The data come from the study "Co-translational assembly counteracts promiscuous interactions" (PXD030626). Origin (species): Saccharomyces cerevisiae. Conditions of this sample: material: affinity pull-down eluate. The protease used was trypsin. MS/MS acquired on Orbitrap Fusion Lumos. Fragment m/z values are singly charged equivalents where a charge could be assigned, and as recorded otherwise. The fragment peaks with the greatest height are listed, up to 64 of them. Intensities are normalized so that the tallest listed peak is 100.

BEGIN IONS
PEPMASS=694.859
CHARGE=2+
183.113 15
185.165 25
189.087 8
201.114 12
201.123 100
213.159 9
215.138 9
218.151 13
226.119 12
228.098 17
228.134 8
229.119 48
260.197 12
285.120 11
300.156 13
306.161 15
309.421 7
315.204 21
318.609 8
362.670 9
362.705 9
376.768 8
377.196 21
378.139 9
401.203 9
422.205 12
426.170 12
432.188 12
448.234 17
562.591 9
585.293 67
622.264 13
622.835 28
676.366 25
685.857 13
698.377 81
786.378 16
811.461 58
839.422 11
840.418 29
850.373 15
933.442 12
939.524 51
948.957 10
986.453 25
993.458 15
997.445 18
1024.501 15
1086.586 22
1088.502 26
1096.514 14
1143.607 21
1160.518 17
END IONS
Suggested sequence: GSTGFQILHAAMR
Conf.: confident, 99%
Modifications: none | Calculated mass: 1387.7031 Da | Cleavages seen: 10 of 12 | Species: Saccharomyces cerevisiae | Precursor neutral mass: 1387.703 Da | Residues whose order the peaks leave open: G1-S2, M12-R13
Interpreted peaks: y6 (698.38); y5 (585.29); y7 (811.46); y8 (939.52); y11(2+) (622.84); y9 (1086.59); y10 (1143.61); y3 (377.20); b3-H2O (228.10); y4 (448.23); y2 (306.16); p-H2O(2+) (685.86); b5-H2O (432.19); b4-H2O (285.12)